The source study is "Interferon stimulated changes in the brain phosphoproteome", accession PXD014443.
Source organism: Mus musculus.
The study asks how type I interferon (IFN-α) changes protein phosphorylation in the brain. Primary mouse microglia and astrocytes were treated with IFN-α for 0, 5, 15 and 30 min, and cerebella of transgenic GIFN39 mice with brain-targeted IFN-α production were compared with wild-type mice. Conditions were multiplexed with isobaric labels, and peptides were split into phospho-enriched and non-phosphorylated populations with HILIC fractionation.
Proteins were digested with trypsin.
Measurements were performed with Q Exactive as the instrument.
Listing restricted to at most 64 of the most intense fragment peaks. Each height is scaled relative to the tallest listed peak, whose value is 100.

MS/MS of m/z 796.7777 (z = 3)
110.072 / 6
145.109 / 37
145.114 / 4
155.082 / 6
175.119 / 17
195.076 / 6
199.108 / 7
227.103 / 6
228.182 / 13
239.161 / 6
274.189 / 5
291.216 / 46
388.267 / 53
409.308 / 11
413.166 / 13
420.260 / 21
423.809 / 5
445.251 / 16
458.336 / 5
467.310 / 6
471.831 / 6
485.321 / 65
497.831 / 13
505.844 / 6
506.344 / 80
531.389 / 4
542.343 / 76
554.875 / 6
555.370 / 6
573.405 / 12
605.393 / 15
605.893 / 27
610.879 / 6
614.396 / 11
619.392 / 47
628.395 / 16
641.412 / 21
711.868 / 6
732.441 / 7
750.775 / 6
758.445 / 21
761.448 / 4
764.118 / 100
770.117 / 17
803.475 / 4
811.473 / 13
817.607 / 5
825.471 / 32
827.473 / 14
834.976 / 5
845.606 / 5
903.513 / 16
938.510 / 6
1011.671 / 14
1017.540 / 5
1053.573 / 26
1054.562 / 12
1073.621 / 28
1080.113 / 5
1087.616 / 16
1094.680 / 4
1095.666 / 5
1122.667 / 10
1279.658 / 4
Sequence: [iTRAQ4plex]-K[iTRAQ4plex]RK[iTRAQ4plex]PS[Phospho]PEPEGEVGPPK[iTRAQ4plex]
Confidence: 99%
Modifications: an iTRAQ 4-plex tag on the N-terminus, an iTRAQ 4-plex tag on K1, an iTRAQ 4-plex tag on K3, phosphorylation on S5 and an iTRAQ 4-plex tag on K16; Calculated monoisotopic mass: 2387.3061 Da; Share of listed intensity explained: 66%; Bonds covered: 11 of 15; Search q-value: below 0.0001; Protein's organism: Mus musculus; Precursor neutral mass: 2387.311 Da; Stretches of unproven order: K1-R2, P6-E7, P8-E9, G10-E11
Fragment annotation: 145.109 = cleaved tag, 155.082 = int. GP, 199.108 = int. PE-CO, 227.103 = int. PE, 274.189 = y1-NH3, 291.216 = y1, 388.267 = y2, 413.166 = int. EPEG, 467.310 = y3-H2O, 471.831 = b4++, 485.321 = y3, 506.344 = b5-H3PO4++, 542.343 = y4, 554.875 = b6-H3PO4++, 573.405 = b2, 619.392 = b7-H3PO4++, 641.412 = y5, 732.441 = b9-H3PO4++, 764.118 = precursor-H3PO4+++, 817.607 = a3, 825.471 = b11-H3PO4++, 827.473 = y7, 845.606 = b3, 903.513 = b13-H3PO4++, 938.510 = y8-H2O, 1011.671 = b5-H3PO4, 1053.573 = y9, 1279.658 = y11